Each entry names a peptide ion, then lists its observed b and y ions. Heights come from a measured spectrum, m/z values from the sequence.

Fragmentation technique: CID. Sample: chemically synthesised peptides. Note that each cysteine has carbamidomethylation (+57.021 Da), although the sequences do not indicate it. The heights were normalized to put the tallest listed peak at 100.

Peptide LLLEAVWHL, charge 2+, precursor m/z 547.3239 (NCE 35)
227.175 38 b2
269.161 9 y2
340.259 17 b3
434.240 26 y7^2+
455.240 26 y3
469.302 39 b4
481.777 68 b8^2+
490.782 22 y8^2+
540.339 12 b5
554.309 15 y4
625.346 31 y5
639.408 20 b6
754.388 40 y6
825.487 5 b7
867.472 100 y7
962.546 13 b8
980.556 3 y8

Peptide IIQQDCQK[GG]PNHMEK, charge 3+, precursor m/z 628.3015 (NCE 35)
227.175 8 b2
276.155 2 y2
355.234 6 b3
378.179 2 y6^2+
499.248 3 y7^2+
544.255 4 y4
564.777 3 b8^2+
598.320 5 b5
613.303 4 b9^2+
643.292 9 y9^2+
658.298 1 y5
700.806 14 y10^2+
755.350 9 y6
758.350 2 b6
764.835 28 y11^2+
828.865 100 y12^2+
868.896 4 b13^2+
885.406 18 y13^2+
886.409 4 b7

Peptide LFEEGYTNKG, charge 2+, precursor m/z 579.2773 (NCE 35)
204.134 4 y2
261.160 39 b2
318.177 8 y3
384.680 3 y7^2+
390.202 16 b3
419.225 26 y4
449.201 6 y8^2+
519.245 26 b4
522.735 13 y9^2+
541.761 12 b9^2+
639.310 45 y6
739.330 35 b6
768.352 41 y7
840.377 5 b7
897.395 100 y8
954.420 7 b8
1044.463 9 y9

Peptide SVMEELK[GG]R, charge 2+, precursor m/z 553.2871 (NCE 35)
175.119 8 y1
187.108 10 b2
318.148 6 b3
417.257 23 y2
447.191 7 b4
460.237 100 y6^2+
509.771 6 y7^2+
530.341 24 y3
576.233 4 b5
659.383 31 y4
689.317 6 b6
788.426 39 y5
919.467 40 y6
931.455 13 b7

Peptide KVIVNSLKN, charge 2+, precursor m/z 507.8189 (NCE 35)
228.171 12 b2
261.156 19 y2
341.255 16 b3
374.240 6 y3
377.745 12 b7^2+
394.237 12 y7^2+
440.323 25 b4
441.792 25 b8^2+
443.771 9 y8^2+
461.272 16 y4
575.315 19 y5
641.398 12 b6
674.383 31 y6
754.482 100 b7
787.467 84 y7
882.577 41 b8
886.536 50 y8

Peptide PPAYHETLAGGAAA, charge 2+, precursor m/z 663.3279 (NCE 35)
346.172 1 y5
417.209 2 y6
455.227 1 b8^2+
490.745 6 b9^2+
519.256 3 b10^2+
530.293 1 y7
530.757 2 y11^2+
547.767 29 b11^2+
566.272 7 b5
583.285 100 b12^2+
614.801 2 y13^2+
618.804 48 b13^2+
631.341 2 y8
695.315 3 b6
796.362 2 b7
909.446 7 b8
980.484 9 b9
1037.505 2 b10
1094.526 3 b11
1165.564 3 b12

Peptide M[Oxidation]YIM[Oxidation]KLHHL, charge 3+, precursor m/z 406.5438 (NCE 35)
260.156 7 y4^2+
269.161 14 y2
311.106 7 b2
350.164 14 b5^2+
397.721 29 y6^2+
454.263 100 y7^2+
535.794 50 y8^2+
543.765 36 b8^2+
571.225 14 b4

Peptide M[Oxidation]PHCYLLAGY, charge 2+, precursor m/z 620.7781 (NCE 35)
182.081 15 y1
239.103 39 y2
245.095 16 b2
310.140 28 y3
382.154 1 b3
409.670 5 b6^2+
423.224 20 y4
466.212 25 b7^2+
498.734 14 y8^2+
501.730 70 b8^2+
530.241 100 b9^2+
536.308 13 y5
542.185 4 b4
547.260 2 y9^2+
699.371 3 y6
705.248 4 b5
818.332 25 b6
859.402 2 y7
931.416 60 b7
996.461 11 y8
1002.454 66 b8
1059.475 42 b9

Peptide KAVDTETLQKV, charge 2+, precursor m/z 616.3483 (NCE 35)
200.139 6 b2
246.181 27 y2
294.689 6 y5^2+
299.208 6 b3
374.240 8 y3
409.735 2 y7^2+
414.235 49 b4
429.732 6 b8^2+
467.248 16 y8^2+
487.324 14 y4
493.761 6 b9^2+
515.282 18 b5
516.782 16 y9^2+
552.301 14 y10^2+
557.809 27 b10^2+
588.372 39 y5
644.325 24 b6
717.414 12 y6
745.373 16 b7
818.462 45 y7
858.457 61 b8
933.489 22 y8
986.515 100 b9
1032.557 35 y9
1103.594 53 y10
1114.610 4 b10

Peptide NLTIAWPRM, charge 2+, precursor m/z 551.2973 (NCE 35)
228.134 34 b2
295.149 4 y4^2+
306.159 4 y2
329.182 22 b3
330.668 8 y5^2+
403.212 87 y3
437.734 13 y7^2+
442.266 18 b4
476.772 33 b8^2+
494.276 7 y8^2+
513.303 49 b5
589.292 91 y4
660.329 100 y5
699.382 25 b6
773.413 54 y6
796.435 2 b7
874.460 92 y7
952.536 9 b8

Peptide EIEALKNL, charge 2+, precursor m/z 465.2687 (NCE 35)
243.134 8 b2
244.166 2 y4^2+
246.145 9 y2
279.684 2 y5^2+
344.205 5 y6^2+
372.177 5 b3
374.240 100 y3
399.721 31 b7^2+
400.747 11 y7^2+
443.214 12 b4
487.324 16 y4
556.298 7 b5
558.361 16 y5
684.393 4 b6
687.404 21 y6
798.436 10 b7
800.488 5 y7

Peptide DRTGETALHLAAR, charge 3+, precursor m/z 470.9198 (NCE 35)
175.119 8 y1
246.156 4 y2
272.135 3 b2
284.172 66 y5^2+
317.193 42 y3
330.651 1 b6^2+
340.714 11 y6^2+
366.170 5 b7^2+
376.232 5 y7^2+
422.712 5 b8^2+
426.756 27 y8^2+
430.277 100 y4
491.277 40 y9^2+
519.788 3 y10^2+
547.783 18 b10^2+
559.247 19 b5
567.336 66 y5
570.312 8 y11^2+
583.302 12 b11^2+
618.820 8 b12^2+
648.363 1 y12^2+
660.295 7 b6
680.420 10 y6
731.332 40 b7
751.457 1 y7
844.416 52 b8